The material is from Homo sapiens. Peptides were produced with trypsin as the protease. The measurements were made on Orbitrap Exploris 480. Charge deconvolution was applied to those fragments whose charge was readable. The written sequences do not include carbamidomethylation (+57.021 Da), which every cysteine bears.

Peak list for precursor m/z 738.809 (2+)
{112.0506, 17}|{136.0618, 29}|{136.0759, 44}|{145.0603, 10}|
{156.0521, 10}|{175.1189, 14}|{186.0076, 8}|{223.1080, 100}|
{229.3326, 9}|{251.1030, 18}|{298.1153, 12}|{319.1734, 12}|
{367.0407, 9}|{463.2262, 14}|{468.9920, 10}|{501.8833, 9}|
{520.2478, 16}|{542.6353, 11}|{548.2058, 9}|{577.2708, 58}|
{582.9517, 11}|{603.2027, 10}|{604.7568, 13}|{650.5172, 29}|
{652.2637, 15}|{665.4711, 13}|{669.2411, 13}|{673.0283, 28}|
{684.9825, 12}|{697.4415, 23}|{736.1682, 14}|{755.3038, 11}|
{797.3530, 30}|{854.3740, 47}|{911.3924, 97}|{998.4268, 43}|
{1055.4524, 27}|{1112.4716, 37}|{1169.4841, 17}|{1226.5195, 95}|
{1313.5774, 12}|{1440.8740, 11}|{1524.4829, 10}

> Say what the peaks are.
136.0759 = imm. Y | 145.0603 = internal GS | 175.1189 = y1 | 223.1080 = a2 | 251.1030 = b2 | 319.1734 = y3 | 463.2262 = y5 | 520.2478 = y6 | 548.2058 = b7-H2O | 577.2708 = y7 | 604.7568 = y16-H2O^2 | 797.3530 = y9 | 854.3740 = y10 | 911.3924 = y11 | 998.4268 = y12 | 1055.4524 = y13 | 1112.4716 = y14 | 1169.4841 = y15 | 1226.5195 = y16

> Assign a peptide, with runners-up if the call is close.
SYGGGGSGGGYGGGSGSR, confident, 99%

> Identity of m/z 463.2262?
m/z 463.2262: y5, the last 5 residues (GSGSR), charge 1+.